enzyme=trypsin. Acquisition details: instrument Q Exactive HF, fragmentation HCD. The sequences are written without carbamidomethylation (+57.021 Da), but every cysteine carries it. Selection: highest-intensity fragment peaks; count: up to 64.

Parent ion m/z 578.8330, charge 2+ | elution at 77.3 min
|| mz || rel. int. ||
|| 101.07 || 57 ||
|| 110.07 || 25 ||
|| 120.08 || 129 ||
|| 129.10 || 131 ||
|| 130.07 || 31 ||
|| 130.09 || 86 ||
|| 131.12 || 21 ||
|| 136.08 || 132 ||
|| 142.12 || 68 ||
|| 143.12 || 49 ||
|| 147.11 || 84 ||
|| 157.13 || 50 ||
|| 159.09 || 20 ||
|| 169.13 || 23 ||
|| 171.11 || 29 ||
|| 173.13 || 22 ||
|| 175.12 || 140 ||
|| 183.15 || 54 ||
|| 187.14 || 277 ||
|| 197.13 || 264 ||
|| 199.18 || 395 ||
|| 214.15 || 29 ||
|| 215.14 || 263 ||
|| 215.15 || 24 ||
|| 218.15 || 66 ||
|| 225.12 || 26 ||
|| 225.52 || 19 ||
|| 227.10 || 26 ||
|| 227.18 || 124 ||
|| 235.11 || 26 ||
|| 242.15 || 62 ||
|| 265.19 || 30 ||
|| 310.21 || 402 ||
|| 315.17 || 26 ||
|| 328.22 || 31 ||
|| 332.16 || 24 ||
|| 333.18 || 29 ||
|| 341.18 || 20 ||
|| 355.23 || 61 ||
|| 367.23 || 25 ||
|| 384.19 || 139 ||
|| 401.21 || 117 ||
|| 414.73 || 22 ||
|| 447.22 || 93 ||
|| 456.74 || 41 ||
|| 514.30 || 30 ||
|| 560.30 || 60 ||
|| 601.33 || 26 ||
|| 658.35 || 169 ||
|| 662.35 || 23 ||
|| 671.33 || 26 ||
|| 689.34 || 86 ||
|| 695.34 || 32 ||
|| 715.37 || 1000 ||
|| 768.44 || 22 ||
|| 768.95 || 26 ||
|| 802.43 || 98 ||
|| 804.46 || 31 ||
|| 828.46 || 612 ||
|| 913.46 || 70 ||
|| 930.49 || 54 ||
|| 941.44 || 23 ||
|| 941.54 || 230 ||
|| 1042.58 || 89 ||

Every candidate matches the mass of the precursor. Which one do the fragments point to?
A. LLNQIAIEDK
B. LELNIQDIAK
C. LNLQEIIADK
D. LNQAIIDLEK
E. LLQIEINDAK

Candidate E. In terms of matched b and y ions, the counts are 3 for A, 2 for B, 2 for C, 2 for D and 10 for E.

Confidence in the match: 0.99
Fragment ions: imm. Q 101.07 | y1-H2O 129.10 | y1-NH3 130.09 | y1 147.11 | a2 199.18 | y2 218.15 | b2 227.18 | y3-H2O 315.17 | y3 333.18 | b3 355.23 | y4 447.22 | y8-H2O^2 456.74 | y5 560.30 | y6-H2O 671.33 | y6 689.34 | y7 802.43 | y8-NH3 913.46 | y8 930.49
Looks chimeric with: ITIIGGSIPER, 2+, precursor 578.34. Ions: y1 175.12 | b2 215.14 | b3 328.22 | y3 401.21 | y4 514.30 | y5 601.33 | y6 658.35 | y7 715.37 | y8 828.46 | y9 941.54 | y10 1042.58